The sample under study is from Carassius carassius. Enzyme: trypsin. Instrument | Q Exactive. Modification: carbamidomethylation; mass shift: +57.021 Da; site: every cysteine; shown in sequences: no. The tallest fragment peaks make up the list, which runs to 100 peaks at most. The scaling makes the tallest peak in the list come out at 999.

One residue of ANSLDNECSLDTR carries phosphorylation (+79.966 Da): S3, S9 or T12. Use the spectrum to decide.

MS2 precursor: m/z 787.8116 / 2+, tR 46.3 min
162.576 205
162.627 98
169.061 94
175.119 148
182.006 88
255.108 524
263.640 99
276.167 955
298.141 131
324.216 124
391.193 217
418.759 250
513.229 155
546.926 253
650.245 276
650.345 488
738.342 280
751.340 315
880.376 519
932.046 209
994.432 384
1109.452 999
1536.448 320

Site = S3; peptide = ANS[+79.9663]LDNECSLDTR. Judged by y7 at 880.376, y8 at 994.432 and y9 at 1109.452, the fit is to S3 and not to S9. The observation of y2 at 276.167, y7 at 880.376 and y9 at 1109.452 is consistent with S3 and inconsistent with T12.

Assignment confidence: high
Ions assigned: 169.06 b2-NH3; 175.12 y1; 255.11 b3-H3PO4; 276.17 y2; 391.19 y3; 751.34 y6; 880.38 y7; 994.43 y8; 1109.45 y9